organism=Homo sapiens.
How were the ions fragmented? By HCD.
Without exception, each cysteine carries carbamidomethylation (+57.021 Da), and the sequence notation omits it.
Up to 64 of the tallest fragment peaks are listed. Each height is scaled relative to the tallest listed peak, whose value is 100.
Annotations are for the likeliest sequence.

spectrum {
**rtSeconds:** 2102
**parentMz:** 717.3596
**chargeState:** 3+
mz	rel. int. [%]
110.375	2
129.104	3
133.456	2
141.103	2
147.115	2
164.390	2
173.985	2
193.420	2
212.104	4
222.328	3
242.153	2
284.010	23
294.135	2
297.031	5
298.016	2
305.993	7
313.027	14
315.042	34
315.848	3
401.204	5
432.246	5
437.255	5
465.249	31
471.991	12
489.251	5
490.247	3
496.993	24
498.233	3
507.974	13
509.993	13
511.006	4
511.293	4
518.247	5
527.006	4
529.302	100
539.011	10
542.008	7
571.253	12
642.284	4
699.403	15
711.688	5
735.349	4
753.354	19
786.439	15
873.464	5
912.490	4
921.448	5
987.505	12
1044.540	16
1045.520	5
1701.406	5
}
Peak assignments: 529.302 y(5); 465.249 b(6); 753.354 b(10); 1044.540 y(12); 699.403 y(7); 786.439 y(8); 987.505 y(11); 437.255 a(6); 873.464 y(9); 921.448 b(12); 711.688 parent-NH3+++; 432.246 y(4); 735.349 b(10)-H2O; 912.490 y(10)-H2O; 212.104 b(3); 511.293 y(5)-H2O; 129.104 y(1)-H2O; 147.115 y(1)
Sequence: PGGPGVSGGSPAGGAGGGSSGLPPSTK
Estimated probability: 90%
Modified residues: none; Elemental formula: C89H144N28O34; Bonds covered: 12 of 26; From protein: Cytoplasmic dynein 1 light intermediate chain 1 (DYNC1LI1, Q9Y6G9); Location: 459-485; Taxon: Homo sapiens; Observed mass: 2149.057 Da; Order taken from the database: P1-G3, P4-V6, S7-S10, P11-A12, G13-A15, G21-L22, P24-T26